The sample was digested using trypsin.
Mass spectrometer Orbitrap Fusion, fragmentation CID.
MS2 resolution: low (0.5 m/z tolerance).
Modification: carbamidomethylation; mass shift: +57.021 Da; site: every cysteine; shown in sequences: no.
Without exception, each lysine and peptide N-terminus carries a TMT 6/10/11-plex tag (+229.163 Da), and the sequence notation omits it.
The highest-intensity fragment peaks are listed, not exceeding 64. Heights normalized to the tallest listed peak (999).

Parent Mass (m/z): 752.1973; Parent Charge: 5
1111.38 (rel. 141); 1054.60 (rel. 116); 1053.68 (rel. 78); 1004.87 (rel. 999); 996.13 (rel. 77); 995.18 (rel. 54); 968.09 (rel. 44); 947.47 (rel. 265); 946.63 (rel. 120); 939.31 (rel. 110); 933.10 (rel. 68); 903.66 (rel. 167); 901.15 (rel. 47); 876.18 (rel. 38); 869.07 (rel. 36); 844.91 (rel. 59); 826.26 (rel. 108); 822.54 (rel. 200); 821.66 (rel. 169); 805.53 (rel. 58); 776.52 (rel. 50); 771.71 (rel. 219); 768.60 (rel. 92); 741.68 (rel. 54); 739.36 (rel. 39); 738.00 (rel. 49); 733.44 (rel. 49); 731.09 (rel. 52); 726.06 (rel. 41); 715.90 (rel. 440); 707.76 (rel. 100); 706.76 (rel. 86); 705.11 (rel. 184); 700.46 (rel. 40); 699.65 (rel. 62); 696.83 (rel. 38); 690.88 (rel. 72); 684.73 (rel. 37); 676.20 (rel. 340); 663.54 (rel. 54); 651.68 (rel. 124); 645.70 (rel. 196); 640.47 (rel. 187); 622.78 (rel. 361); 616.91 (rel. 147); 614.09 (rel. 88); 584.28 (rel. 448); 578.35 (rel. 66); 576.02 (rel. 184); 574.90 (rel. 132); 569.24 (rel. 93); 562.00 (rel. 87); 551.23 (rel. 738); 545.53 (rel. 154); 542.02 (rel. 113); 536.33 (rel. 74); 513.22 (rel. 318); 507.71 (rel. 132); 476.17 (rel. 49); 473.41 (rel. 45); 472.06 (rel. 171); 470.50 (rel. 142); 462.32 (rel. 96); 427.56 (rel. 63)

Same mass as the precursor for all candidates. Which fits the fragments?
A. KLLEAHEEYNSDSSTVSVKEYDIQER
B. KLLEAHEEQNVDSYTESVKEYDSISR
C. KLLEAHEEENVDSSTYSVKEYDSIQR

The peptide is KLLEAHEEQNVDSYTESVKEYDSISR (B). Counting the matched b and y ions gives 12 for A, 31 for B and 20 for C.

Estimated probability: 0.99
Assigned peaks:
462.32: y4+
472.06: b4++
576.02: b6++
614.09: y8++
640.47: b7++
651.68: b13+++
663.54: y9++
705.11: b8++
826.26: b10++
903.66: y13++
939.31: y22+++
947.47: y14++
1004.87: y15++
1111.38: y17++